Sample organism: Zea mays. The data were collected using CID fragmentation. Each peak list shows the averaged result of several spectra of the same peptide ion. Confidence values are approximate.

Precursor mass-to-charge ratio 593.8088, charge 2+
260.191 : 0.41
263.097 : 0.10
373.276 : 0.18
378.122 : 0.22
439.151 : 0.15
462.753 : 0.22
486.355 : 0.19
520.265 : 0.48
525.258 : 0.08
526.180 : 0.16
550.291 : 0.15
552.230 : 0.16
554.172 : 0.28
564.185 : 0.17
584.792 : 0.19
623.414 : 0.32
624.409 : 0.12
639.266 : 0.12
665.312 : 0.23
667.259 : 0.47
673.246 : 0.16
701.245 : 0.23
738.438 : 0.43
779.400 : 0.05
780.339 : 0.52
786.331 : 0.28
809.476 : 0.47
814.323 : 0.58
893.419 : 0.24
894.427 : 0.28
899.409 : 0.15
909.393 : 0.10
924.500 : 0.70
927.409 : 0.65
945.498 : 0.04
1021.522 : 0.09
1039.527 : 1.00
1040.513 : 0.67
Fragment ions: 260.19: y2+, 263.10: b2+, 373.28: y3+, 378.12: b3+, 439.15: int. DADH, 462.75: y8++, 486.36: y4+, 520.27: y9++, 564.19: b5+, 584.79: prec-H2O++, 623.41: y5+, 624.41: y5+ iso1, 673.25: a6+, 701.25: b6+, 738.44: y6+, 786.33: a7+, 809.48: y7+, 814.32: b7+, 899.41: a8+, 909.39: b8-H2O+, 924.50: y8+, 927.41: b8+, 1021.52: y9-H2O+, 1039.53: y9+
Hits: {"FN(deam)DADHLILK": "secure"}
Chemical formula: C54H83N13O17
Backbone bonds with an ion: 8 of 9
Residues whose order the peaks leave open: L9-K10